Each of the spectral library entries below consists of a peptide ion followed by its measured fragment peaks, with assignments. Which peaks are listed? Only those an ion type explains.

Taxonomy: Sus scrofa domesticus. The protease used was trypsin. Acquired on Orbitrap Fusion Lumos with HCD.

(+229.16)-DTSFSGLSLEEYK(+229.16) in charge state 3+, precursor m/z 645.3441
120.081 / 16 imm F
136.075 / 12 imm Y
173.128 / 18 internal LS-CO
201.123 / 10 internal LS
230.170 / 100 whole tag
231.097 / 6 internal EE-CO
241.081 / 7 internal EE-H2O
259.092 / 6 internal EE
345.197 / 21 b1
376.276 / 88 y1
446.245 / 10 b2
515.266 / 9 b3-H2O
533.277 / 34 b3
539.339 / 52 y2
650.371 / 8 y3-H2O
652.350 / 14 a4
668.382 / 34 y3
680.345 / 28 b4
739.382 / 8 a5
749.366 / 7 b5-H2O
767.377 / 29 b5
779.413 / 10 y4-H2O
797.423 / 35 y4
806.388 / 20 b6-H2O
824.398 / 85 b6
909.488 / 14 a7
937.482 / 16 b7
997.536 / 6 y6
1006.504 / 35 b8-H2O
1024.515 / 11 b8
Confidence: 0.99

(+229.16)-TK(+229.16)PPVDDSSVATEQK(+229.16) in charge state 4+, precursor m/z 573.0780
230.170 / 100 whole tag
344.742 / 21 b2^2+
376.276 / 74 y1
487.309 / 17 y2-NH3
504.335 / 40 y2
548.843 / 35 b6^2+
606.356 / 57 b7^2+
615.367 / 7 y3-H2O
633.378 / 15 y3
640.867 / 16 b8-H2O^2+
649.872 / 34 b8^2+
684.383 / 50 b9-H2O^2+
688.477 / 8 b2
693.388 / 40 b9^2+
733.918 / 6 b10-H2O^2+
734.425 / 13 y4
805.463 / 7 y5
Confidence: 0.99

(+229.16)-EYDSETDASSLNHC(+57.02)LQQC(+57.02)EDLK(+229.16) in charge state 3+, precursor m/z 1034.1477
110.071 / 34 imm H
230.170 / 100 whole tag
331.217 / 17 a1
359.212 / 32 b1
376.275 / 33 y1
405.107 / 5 internal C(+57.02)ED
412.139 / 5 internal NHC(+57.02)
489.359 / 49 y2
494.281 / 7 a2
522.276 / 14 b2
604.386 / 13 y3
637.303 / 66 b3
706.324 / 7 b4-H2O
724.334 / 24 b4
733.429 / 8 y4
825.381 / 14 a5
853.377 / 35 b5
893.459 / 13 y5
954.424 / 13 b6
1004.492 / 7 y6-NH3
1021.517 / 7 y6
1051.439 / 6 b7-H2O
1069.450 / 59 b7
1140.488 / 15 b8
1209.510 / 8 b9-H2O
1227.519 / 10 b9
1296.541 / 13 b10-H2O
1314.551 / 8 b10
1541.679 / 6 b12
Confidence: 0.99

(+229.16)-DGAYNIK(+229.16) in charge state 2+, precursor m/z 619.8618
136.075 / 22 imm Y
230.170 / 100 whole tag
278.113 / 8 internal YN
345.197 / 32 b1
374.224 / 6 a2
376.276 / 59 y1
402.219 / 24 b2
445.261 / 26 a3
473.256 / 48 b3
489.360 / 22 y2
586.377 / 5 y3-NH3
603.403 / 26 y3
608.324 / 21 a4
610.855 / 3 prec-H2O^2+
611.348 / 5 prec-NH3^2+
636.319 / 36 b4
722.367 / 18 a5
732.350 / 3 b5-H2O
750.362 / 87 b5
766.466 / 17 y4
835.451 / 16 a6
837.503 / 5 y5
863.445 / 20 b6
894.524 / 25 y6
Confidence: 0.99

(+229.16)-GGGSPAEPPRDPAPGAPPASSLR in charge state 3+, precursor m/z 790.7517
155.081 / 10 internal PG
158.092 / 13 y1-NH3
169.097 / 11 internal PA
175.119 / 62 y1
226.118 / 16 internal APG
230.170 / 92 whole tag
266.150 / 12 internal PAP
287.191 / 17 b1
288.203 / 10 y2
344.213 / 9 b2
353.182 / 10 internal PPAS
401.235 / 10 b3
460.272 / 17 a4
466.240 / 22 internal PPRD
488.266 / 46 b4
625.820 / 27 b11^2+
628.362 / 18 a6
630.355 / 10 y6
656.356 / 35 b6
709.864 / 17 b13^2+
710.380 / 26 y7-NH3
727.408 / 29 y7
757.404 / 37 a7
785.399 / 74 b7
793.424 / 35 y16^2+
822.419 / 22 b16^2+
855.466 / 10 y9
935.487 / 10 y10-NH3
952.519 / 39 y10
1102.598 / 8 y12-H2O
1120.608 / 100 y12
Confidence: 0.99